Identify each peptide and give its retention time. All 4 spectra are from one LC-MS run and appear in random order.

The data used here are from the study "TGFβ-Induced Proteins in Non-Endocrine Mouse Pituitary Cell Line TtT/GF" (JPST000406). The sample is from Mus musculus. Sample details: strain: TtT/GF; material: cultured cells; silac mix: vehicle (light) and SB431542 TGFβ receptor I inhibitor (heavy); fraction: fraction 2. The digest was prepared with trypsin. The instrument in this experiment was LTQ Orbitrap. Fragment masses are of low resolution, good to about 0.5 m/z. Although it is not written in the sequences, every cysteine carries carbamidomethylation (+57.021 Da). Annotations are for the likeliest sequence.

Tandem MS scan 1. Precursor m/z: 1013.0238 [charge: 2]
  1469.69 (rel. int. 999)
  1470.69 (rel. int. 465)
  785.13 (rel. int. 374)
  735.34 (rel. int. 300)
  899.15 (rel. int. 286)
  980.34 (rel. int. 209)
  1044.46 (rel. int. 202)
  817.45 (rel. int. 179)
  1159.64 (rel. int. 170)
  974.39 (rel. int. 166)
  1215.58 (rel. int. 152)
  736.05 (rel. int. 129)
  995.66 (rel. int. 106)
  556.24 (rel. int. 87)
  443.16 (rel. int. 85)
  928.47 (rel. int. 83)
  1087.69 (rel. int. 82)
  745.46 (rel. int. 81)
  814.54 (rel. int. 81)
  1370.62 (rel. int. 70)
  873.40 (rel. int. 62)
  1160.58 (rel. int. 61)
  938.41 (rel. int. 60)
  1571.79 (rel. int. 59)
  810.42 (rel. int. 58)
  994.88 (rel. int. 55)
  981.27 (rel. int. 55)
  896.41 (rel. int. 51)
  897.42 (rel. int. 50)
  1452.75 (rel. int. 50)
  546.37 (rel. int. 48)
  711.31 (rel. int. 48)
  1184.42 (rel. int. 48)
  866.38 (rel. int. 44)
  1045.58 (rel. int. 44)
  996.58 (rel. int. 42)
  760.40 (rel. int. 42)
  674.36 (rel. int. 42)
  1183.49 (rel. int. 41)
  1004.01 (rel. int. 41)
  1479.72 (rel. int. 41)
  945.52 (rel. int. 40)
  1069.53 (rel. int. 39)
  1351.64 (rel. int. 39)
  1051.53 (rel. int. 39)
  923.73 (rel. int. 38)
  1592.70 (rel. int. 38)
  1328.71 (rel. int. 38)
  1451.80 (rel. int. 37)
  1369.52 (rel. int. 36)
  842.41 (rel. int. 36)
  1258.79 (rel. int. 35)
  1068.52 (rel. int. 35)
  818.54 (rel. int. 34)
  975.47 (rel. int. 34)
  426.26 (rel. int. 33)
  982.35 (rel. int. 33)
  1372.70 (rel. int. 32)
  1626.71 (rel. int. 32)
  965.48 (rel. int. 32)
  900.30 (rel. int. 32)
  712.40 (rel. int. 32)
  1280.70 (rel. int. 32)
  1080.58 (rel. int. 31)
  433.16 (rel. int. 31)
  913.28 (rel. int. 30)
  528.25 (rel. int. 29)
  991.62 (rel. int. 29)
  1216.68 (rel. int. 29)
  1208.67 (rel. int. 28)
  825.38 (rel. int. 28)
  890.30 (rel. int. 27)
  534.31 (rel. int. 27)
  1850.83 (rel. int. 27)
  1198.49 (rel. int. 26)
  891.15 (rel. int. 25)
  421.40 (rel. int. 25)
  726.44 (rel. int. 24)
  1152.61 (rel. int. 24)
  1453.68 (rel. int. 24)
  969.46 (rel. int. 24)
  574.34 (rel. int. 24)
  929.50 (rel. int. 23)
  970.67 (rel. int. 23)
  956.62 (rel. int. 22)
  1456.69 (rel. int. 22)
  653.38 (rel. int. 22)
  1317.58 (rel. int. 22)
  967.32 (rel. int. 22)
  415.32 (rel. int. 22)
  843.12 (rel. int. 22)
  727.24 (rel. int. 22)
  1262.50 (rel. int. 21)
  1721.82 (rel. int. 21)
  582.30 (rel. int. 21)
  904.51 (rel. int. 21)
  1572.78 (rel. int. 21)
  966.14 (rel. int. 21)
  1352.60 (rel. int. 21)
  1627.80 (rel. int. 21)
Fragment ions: 534.31: y4; 760.40: y6 +PE; 817.45: y7 +G; 945.52: y8 +Q; 1044.46: y9 +V; 1159.64: y10 +D; 1372.70: y12 +NV; 1469.69: y13 +P; 735.34: y13 2+; 785.13: y14 2+ +V; 899.15: y16 2+ +ID; 556.24: b5; 653.38: b6 +P; 866.38: b8 +NV; 1080.58: b10 +DV; 1208.67: b11 +Q; 928.47: y8-NH3; 1451.80: y13-H2O; 1452.75: y13-NH3; 528.25: a5; 818.54: y7 M+1; 929.50: y8-NH3 M+1; 1045.58: y9 M+1; 1160.58: y10 M+1; 1453.68: y13-NH3 M+1; 1470.69: y13 M+1
Best match: LDIDVPNVDVQGPELHMK[Label:13C(6)] [secure]
RT: 70.2 min

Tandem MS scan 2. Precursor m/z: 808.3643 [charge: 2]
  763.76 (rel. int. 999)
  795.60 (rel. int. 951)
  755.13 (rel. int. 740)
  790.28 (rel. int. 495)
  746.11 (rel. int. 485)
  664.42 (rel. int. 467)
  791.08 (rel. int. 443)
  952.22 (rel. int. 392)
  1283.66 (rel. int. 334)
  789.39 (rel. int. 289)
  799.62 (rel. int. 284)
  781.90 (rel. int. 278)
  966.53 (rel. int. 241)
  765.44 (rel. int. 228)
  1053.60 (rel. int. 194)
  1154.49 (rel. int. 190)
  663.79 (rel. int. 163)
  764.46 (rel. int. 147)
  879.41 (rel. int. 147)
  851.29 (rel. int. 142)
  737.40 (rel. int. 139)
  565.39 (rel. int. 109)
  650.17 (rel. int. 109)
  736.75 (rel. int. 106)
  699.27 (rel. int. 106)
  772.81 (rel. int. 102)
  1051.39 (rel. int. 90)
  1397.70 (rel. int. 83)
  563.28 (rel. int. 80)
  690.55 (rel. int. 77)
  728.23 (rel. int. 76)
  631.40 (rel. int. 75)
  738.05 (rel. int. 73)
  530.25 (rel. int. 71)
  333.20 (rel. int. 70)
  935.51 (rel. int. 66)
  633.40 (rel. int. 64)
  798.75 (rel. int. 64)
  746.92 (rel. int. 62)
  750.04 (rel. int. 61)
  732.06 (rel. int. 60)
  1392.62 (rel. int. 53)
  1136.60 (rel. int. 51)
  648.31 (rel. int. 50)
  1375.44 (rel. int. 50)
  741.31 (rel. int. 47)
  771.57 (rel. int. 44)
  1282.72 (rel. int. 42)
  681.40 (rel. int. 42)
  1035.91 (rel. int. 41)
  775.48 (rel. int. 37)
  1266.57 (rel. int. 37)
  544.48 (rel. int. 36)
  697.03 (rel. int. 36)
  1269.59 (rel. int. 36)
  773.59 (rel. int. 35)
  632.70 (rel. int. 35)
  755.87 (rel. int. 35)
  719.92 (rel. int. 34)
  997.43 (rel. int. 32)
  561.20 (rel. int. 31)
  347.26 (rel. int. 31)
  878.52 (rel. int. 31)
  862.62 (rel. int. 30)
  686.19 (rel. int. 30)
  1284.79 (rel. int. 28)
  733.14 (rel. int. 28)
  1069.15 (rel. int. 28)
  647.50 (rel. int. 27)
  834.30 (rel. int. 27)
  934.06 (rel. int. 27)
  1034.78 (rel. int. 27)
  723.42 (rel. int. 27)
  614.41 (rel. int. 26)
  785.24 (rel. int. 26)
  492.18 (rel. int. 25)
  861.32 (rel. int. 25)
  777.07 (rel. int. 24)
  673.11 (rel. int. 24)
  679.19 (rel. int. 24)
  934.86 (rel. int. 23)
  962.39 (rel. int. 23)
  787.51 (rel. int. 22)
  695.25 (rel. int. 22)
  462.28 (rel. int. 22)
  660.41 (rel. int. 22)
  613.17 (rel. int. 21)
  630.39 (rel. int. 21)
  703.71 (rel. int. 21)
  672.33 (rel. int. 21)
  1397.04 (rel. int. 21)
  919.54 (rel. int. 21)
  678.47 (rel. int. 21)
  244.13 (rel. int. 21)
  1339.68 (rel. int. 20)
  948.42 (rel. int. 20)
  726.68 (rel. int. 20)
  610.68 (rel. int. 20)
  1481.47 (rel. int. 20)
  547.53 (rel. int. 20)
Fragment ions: 333.20: y3 +NEA; 462.28: y4 +E; 563.28: y5 +T; 650.17: y6 +S; 737.40: y7 +S; 851.29: y8 +N; 952.22: y9 +T; 1051.39: y10 +V; 1269.59: y12 +SM; 347.26: b3 +K[Label:13C(6)]PD; 565.39: b5 +SM; 664.42: b6 +V; 765.44: b7 +T; 879.41: b8 +N; 966.53: b9 +S; 1053.60: b10 +S; 1154.49: b11 +T; 1283.66: b12 +E; 1397.70: b13 +N; 763.76: b14 2+ +E; 834.30: y8-NH3; 935.51: y9-NH3; 547.53: b5-H2O; 647.50: b6-NH3; 948.42: b9-H2O; 1136.60: b11-H2O; 1266.57: b12-NH3; 799.62: precursor-H2O 2+; 1284.79: b12 M+1
Best match: K[Label:13C(6)]PDSMVTNSSTENEA [secure]
RT: 26.6 min

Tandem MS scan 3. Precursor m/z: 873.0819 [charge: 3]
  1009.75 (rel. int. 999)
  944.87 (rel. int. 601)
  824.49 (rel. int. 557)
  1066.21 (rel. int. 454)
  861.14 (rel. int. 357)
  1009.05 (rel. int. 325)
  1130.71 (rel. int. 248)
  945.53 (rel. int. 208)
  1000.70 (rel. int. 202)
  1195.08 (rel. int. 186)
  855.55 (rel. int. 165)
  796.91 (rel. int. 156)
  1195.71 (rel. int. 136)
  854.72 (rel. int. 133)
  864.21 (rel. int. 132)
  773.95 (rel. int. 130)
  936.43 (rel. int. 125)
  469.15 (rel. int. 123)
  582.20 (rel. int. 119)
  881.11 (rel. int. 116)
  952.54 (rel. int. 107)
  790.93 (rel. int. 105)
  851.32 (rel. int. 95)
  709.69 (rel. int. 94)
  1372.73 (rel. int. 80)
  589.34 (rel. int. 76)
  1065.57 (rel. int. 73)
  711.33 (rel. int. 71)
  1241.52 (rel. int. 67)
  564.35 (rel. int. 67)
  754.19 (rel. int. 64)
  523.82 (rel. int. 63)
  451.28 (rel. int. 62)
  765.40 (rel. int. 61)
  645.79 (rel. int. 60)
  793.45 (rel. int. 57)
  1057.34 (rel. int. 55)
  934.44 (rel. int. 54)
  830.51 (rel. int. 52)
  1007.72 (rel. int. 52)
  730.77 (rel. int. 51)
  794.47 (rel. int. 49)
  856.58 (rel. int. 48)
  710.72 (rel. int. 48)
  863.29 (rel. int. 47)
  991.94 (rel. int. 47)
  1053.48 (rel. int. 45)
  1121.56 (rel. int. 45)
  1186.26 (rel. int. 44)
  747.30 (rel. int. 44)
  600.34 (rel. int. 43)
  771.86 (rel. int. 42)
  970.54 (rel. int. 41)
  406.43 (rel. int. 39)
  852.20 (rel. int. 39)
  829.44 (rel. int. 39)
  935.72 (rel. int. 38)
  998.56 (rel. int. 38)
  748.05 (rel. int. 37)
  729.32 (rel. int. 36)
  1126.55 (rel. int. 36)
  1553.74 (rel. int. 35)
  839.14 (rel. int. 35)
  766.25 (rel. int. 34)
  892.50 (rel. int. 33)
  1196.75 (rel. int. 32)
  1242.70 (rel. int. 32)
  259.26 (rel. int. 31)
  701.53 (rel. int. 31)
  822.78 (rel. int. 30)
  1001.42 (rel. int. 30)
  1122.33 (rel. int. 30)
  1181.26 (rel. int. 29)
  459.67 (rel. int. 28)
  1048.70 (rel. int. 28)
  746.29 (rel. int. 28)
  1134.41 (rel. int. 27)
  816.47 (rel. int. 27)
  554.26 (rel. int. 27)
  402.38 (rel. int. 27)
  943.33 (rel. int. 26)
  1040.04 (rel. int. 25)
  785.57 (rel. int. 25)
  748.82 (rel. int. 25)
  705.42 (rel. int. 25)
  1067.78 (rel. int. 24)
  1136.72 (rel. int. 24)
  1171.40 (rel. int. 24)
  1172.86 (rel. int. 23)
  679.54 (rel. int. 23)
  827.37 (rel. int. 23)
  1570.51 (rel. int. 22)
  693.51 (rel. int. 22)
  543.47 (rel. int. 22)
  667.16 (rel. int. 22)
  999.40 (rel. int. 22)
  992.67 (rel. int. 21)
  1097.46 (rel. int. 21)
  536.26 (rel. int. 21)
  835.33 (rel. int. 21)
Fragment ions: 645.79: y10 2+; 709.69: y11 2+ +Q; 773.95: y12 2+ +Q; 824.49: y13 2+ +T; 881.11: y14 2+ +L; 944.87: y15 2+ +Q; 1009.75: y16 2+ +E; 1066.21: y17 2+ +L; 1130.71: y18 2+ +E; 1195.08: y19 2+ +E; 729.32: b6; 970.54: b8 +QL; 1000.70: y16-H2O 2+; 469.15: b4-H2O; 582.20: b5-H2O; 952.54: b8-H2O; 1053.48: b9-H2O; 936.43: y15-NH3 2+ or y15-H2O 2+
Best match: EVEELEQLTQQLMQDMEHPQR[Label:13C(6)] [secure]
RT: 107.0 min

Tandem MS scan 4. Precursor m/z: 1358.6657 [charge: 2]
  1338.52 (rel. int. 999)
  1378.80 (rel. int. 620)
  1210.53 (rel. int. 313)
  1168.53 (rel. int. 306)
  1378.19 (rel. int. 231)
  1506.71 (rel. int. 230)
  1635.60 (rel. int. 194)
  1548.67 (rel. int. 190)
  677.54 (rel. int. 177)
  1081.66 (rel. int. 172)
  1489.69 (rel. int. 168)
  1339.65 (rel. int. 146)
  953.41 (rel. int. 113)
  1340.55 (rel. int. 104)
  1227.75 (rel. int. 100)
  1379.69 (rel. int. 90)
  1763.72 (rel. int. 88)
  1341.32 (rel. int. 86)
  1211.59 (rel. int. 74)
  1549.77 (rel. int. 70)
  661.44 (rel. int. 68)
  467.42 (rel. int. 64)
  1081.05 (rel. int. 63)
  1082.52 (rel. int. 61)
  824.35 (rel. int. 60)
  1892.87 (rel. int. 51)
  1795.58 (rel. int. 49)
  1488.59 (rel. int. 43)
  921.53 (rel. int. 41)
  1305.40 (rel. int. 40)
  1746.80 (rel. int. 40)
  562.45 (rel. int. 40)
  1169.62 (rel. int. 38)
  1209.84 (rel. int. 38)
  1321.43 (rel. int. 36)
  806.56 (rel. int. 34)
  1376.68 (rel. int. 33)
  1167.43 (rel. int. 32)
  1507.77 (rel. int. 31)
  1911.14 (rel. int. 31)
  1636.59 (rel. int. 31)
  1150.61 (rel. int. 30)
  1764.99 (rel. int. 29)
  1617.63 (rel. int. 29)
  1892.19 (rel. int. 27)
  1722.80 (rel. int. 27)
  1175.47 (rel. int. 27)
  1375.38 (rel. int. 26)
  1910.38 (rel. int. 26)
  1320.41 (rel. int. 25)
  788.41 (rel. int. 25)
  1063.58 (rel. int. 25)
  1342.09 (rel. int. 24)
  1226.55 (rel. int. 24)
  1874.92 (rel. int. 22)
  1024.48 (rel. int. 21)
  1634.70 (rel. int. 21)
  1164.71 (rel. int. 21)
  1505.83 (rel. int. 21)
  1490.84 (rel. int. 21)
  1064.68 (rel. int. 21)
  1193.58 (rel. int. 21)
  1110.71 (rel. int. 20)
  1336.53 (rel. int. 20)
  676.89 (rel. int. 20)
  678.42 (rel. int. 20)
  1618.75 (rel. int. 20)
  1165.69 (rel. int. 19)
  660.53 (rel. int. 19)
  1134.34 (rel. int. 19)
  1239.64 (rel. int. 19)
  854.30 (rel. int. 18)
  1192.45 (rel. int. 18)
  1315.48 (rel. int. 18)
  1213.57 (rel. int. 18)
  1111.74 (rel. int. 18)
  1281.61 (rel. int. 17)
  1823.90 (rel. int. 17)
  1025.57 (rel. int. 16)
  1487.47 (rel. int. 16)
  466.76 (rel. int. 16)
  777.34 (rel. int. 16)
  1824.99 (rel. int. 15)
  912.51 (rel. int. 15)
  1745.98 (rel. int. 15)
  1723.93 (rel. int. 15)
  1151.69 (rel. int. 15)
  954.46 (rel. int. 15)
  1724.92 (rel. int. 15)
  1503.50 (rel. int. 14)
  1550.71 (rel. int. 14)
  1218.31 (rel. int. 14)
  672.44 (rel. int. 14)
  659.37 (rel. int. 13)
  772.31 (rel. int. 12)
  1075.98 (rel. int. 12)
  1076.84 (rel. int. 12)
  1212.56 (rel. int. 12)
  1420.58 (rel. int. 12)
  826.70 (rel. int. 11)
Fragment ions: 467.42: y4; 677.54: y6 +PI; 921.53: y8 +DE; 1168.53: y10 +SC; 1378.80: y12 +PL; 1506.71: y13 +Q; 1763.72: y15 +QE; 1227.75: y20 2+; 661.44: b5; 824.35: b6 +Y; 953.41: b7 +E; 1210.53: b9 +QE; 1338.52: b10 +Q; 1548.67: b12 +PL; 788.41: y7-H2O; 1150.61: y10-H2O; 1488.59: y13-H2O; 1489.69: y13-NH3; 1746.80: y15-NH3; 1874.92: y16-H2O; 1193.58: b9-NH3; 1321.43: b10-NH3; 1081.66: y9 or b8; 1635.60: y14 or b13; 678.42: y6 M+1; 954.46: b7 M+1; 1151.69: y10-H2O M+1; 1169.62: y10 M+1; 1211.59: b9 M+1; 1339.65: b10 M+1; 1379.69: y12 M+1; 1490.84: y13-NH3 M+1; 1507.77: y13 M+1; 1549.77: b12 M+1
Best match: YVWLVYEQEQPLSCDEPILSNK[Label:13C(6)] [secure]
RT: 83.5 min